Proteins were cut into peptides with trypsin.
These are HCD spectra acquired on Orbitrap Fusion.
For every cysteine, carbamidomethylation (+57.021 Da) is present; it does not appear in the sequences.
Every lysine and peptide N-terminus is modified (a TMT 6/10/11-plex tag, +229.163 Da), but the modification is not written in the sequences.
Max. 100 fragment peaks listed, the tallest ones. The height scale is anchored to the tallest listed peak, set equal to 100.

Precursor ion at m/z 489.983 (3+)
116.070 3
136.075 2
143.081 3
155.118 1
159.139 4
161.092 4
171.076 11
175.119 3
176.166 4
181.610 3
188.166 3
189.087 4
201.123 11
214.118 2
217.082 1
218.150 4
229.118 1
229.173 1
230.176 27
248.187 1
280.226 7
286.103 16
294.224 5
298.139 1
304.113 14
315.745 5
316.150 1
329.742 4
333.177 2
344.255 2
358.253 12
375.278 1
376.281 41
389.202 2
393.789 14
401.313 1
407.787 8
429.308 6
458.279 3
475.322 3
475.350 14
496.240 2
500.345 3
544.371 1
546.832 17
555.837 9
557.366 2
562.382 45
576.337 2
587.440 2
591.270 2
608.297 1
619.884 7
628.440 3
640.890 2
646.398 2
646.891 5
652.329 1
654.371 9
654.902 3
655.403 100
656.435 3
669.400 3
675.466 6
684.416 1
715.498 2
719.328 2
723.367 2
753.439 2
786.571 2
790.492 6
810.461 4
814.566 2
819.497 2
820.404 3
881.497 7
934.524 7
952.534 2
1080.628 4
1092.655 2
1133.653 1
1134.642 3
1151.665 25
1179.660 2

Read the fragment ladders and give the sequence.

Given a precursor m/z of 489.983 and a charge of 3+, the neutral mass equals 1466.927 Da.

Beginning at water plus a proton (19.018), read the y ions from the C-terminus:
y1 376.281: +357.263 = K(+229.16)
y3 654.371: +278.090 = a gap (could be D + Y, or F + M, or M + M(+15.99), in either order)
y4 753.439: +99.068 = V
y5 810.461: +57.022 = G
y6 881.497: +71.036 = A
From the last y ion up to MH+: 586.44 = K(+229.16) with the terminal +229.16

b series from the N-terminal end, starting value H+ (1.007):
b1 587.440: +586.433 = K(+229.16) with the terminal +229.16
b? 715.498: +128.058 = a gap (could be Q, or A + G, in either order)
b? 814.566: +99.068 = V
b? 1092.655: +278.089 = a gap (could be D + Y, or F + M, or M + M(+15.99), in either order)
Last b ion to MH+ minus water: 357.27 = K(+229.16)

From these steps alone: KAGV(278.089 Da)K.

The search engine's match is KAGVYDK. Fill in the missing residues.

YD weighs 278.090, for the gap of 278.089.
The whole peptide comes to 1466.907 Da, against 1466.927 measured.

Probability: 95%
Peaks accounted for:
imm Y 136.075
b1^2 294.224
b2^2 329.742
b3^2 358.253
y1 376.281
b4^2 407.787
b6^2 546.832
b1 587.440
y3 654.371
b3 715.498
y4 753.439
a4 786.571
y5 810.461
b4 814.566
y6 881.497
b6 1092.655